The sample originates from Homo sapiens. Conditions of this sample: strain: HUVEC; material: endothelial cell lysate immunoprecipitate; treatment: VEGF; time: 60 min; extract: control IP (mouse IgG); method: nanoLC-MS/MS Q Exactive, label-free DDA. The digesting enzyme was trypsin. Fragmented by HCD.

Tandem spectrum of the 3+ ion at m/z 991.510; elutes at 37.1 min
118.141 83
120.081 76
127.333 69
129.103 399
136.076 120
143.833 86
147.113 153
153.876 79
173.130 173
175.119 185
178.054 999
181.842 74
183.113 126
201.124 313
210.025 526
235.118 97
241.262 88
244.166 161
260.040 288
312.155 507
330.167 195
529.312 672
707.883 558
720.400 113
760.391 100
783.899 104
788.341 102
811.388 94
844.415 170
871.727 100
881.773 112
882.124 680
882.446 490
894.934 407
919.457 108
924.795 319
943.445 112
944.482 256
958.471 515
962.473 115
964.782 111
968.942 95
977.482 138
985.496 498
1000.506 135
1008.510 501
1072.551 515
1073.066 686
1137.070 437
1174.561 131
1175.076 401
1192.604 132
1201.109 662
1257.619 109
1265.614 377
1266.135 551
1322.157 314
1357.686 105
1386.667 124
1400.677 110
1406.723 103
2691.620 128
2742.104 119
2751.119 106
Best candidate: VTELEQEKQVMQDELDRKEEQVLR, very high
Formula: C124H210N36O46S; Monoisotopic mass: 2971.4921 Da; Share of listed intensity explained: 44%; Bond coverage: 12 of 23; Taxon: Homo sapiens
Peak assignments:
mz,ion
529.312,y8(2+)
1201.109,y19(2+)
707.883,y11(2+)
1072.551,y17(2+)
312.155,b3-18
1008.510,y16(2+)
985.496,parent-18(3+)
1137.070,y18(2+)
894.934,y14(2+)
1265.614,y20(2+)
924.795,y22(3+)
1322.157,y21(2+)
201.124,b2
944.482,y15(2+)
330.167,b3
175.119,y1
173.130,a2
1192.604,y19-17(2+)
183.113,b2-18
811.388,b7-18